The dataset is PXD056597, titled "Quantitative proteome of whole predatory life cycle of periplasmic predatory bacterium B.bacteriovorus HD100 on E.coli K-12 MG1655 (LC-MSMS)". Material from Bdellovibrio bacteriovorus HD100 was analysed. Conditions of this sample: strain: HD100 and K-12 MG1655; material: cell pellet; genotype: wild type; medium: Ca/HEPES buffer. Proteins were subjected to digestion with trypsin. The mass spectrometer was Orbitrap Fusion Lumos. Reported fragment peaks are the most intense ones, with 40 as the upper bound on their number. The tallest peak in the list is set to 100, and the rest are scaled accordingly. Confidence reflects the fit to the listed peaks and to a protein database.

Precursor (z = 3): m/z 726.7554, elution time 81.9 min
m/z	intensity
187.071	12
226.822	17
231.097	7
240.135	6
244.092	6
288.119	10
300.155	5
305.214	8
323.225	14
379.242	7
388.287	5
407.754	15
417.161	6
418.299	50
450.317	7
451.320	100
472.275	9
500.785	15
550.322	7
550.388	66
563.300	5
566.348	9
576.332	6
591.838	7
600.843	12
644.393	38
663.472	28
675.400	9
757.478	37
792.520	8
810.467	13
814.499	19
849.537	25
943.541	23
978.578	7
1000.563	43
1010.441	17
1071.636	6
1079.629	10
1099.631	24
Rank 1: [+304.2071]-LPELGEGVTEGELVK[+304.2071]
Certainty: 0.99
Alternative assignments: none in contention
Chemical formula: C85[13C]14H166N18[15N]4O31; Calculated monoisotopic mass: 2177.2440 Da; Precursor mass error: +0.1 ppm; Cleavages seen: 13 of 14; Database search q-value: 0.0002; Protein match: Dihydrolipoamide acetyltransferase component of pyruvate dehydrogenase complex (pdhC, Q6MPR6); Residues the ladder does not order: P2-E3
Peak assignments:
- int(GE), 187.071
- int(TE), 231.097
- int(GEG), 244.092
- int(TEG), 288.119
- int(ELG), 300.155
- whole tag, 305.214
- int(TEGE), 417.161
- b1, 418.299
- y1, 451.320
- y2, 550.388
- b3, 644.393
- y3, 663.472
- b4, 757.478
- y4, 792.520
- b5, 814.499
- y5, 849.537
- b6, 943.541
- y6, 978.578
- b7, 1000.563
- a8, 1071.636
- y7, 1079.629
- b8, 1099.631